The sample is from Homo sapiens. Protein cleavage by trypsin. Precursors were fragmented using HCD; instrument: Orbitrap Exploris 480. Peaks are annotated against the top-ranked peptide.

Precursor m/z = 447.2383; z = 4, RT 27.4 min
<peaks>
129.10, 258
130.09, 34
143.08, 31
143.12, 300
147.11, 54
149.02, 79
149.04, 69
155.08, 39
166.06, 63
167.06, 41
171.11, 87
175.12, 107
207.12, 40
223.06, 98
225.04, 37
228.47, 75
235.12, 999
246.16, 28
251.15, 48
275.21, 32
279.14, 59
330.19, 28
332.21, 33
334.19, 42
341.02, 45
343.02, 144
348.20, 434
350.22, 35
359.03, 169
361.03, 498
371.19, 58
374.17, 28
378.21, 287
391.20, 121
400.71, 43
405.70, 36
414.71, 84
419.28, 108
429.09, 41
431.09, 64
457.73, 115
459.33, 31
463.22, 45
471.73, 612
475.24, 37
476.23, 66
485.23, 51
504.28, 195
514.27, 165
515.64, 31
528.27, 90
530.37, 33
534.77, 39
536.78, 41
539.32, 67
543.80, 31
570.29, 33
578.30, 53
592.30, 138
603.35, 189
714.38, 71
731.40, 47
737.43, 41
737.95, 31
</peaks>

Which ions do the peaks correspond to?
[(175.12, "y1"), (391.20, "y3"), (504.28, "y4"), (603.35, "y5"), (731.40, "y6"), (371.19, "b6^2"), (414.71, "b7^2"), (471.73, "b8^2"), (528.27, "b9^2"), (592.30, "b10^2"), (374.17, "y3-17"), (714.38, "y6-17"), (514.27, "y9-18^2"), (405.70, "b7-18^2"), (463.22, "b8-17^2")]

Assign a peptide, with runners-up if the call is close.
RRANENSNIQVLSER, very high, 99%

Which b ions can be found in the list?
b6, b7, b8, b9 and b10.

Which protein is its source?
Pre-mRNA 3'-end-processing factor FIP1 (FIP1L1, Q6UN15), residues 330 to 344.

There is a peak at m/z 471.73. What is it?
That's b8^2 at m/z 471.73, in other words the first 8 residues (RRANENSN), charge 2+.

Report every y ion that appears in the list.
y1, y3, y4, y5 and y6.